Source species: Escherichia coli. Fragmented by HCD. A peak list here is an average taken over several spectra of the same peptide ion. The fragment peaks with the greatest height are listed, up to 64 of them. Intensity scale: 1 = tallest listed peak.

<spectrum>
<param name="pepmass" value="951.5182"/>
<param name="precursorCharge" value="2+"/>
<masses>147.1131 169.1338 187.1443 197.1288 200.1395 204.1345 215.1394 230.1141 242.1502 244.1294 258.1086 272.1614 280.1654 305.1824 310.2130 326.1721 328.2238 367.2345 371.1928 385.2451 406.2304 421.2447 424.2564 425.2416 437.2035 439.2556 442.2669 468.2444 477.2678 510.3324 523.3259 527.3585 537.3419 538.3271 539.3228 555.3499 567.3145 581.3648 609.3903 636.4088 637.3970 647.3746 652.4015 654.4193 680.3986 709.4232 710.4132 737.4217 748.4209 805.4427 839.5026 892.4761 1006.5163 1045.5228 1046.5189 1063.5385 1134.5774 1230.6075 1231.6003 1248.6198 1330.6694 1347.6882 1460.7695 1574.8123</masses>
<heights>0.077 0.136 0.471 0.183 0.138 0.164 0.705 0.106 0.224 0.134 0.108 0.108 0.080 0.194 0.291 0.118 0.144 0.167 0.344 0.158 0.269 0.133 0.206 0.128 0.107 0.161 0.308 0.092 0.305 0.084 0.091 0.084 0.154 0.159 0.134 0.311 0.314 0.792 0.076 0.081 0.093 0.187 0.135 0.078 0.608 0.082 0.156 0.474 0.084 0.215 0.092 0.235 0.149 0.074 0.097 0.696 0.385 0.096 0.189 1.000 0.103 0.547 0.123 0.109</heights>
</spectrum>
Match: TILNLVNAGNSGTGLATTGK
How sure: almost certain, 99%
Formula: C80H140N24O29; Share of listed intensity explained: 65%
Peak assignments: {"147.11": "y(1)", "187.14": "a(2)", "197.13": "b(2)-H2O", "204.13": "y(2)", "215.14": "b(2)", "242.15": "internal GLA", "272.16": "internal TGL", "305.18": "y(3)", "310.21": "b(3)-H2O", "328.22": "b(3)", "406.23": "y(4)", "424.26": "b(4)-H2O", "425.24": "b(4)-NH3", "442.27": "b(4)", "477.27": "y(5)", "527.36": "a(5)", "537.34": "b(5)-H2O", "538.33": "b(5)-NH3", "555.35": "b(5)", "636.41": "b(6)-H2O", "637.40": "b(6)-NH3", "647.37": "y(7)", "654.42": "b(6)", "748.42": "y(8)", "805.44": "y(9)", "839.50": "b(8)", "892.48": "y(10)", "1006.52": "y(11)", "1045.52": "y(12)-H2O", "1046.52": "y(12)-NH3", "1063.54": "y(12)", "1134.58": "y(13)", "1230.61": "y(14)-H2O", "1231.60": "y(14)-NH3", "1248.62": "y(14)", "1330.67": "y(15)-NH3", "1347.69": "y(15)", "1460.77": "y(16)", "1574.81": "y(17)"}